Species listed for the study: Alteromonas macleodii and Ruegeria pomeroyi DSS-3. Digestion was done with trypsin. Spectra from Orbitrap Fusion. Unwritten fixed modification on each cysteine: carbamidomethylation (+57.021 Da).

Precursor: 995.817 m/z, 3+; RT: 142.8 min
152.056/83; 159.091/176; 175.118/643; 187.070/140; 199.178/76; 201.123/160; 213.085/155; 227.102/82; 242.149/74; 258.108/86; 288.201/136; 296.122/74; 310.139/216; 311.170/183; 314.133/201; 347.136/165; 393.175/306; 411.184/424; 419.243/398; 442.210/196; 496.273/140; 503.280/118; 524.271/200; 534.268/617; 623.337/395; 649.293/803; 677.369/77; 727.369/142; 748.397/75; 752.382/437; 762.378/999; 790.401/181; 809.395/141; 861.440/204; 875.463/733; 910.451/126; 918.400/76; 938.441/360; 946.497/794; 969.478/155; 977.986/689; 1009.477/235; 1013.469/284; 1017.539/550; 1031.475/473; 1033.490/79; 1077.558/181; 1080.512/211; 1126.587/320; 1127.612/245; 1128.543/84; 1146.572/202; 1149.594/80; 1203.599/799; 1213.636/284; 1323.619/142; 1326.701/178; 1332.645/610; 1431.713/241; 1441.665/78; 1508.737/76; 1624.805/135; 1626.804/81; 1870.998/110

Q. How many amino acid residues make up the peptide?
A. Length: 30 residues.

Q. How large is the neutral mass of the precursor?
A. 2984.429 Da, found by subtracting 1.00728 from the m/z and multiplying the difference by 3.

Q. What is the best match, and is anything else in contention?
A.
#1 GAMSIGESAGGLPPDTLVEGEAAILDDMIR - strong

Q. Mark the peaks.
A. 175.118: y1, 288.201: y2, 419.243: y3, 534.268: y4, 649.293: y5, 762.378: y6, 875.463: y7, 946.497: y8, 1017.539: y9, 1146.572: y10, 1203.599: y11, 1332.645: y12, 1431.713: y13, 977.986: y18^2, 347.136: b4, 918.400: b11, 1031.475: b12, 1128.543: b13, 1441.665: b16, 969.478: y18-NH3^2, 442.210: b5-H2O, 1013.469: b12-H2O, 187.070: int GE, 201.123: int SI, 213.085: int PD, 258.108: int GEA, 296.122: int PDT-H2O, 310.139: int PPD, 314.133: int PDT, 411.184: int PPDT, 524.271: int PPDTL, 623.337: int PPDTLV

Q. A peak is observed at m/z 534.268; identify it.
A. Peak at m/z 534.268, assigned y4: the last 4 residues (DMIR), charge 1+.

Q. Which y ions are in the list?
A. y1, y2, y3, y4, y5, y6, y7, y8, y9, y10, y11, y12, y13 and y18.

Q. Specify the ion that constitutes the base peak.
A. It is y6 at m/z 762.378: the last 6 residues (LDDMIR), charge 1+.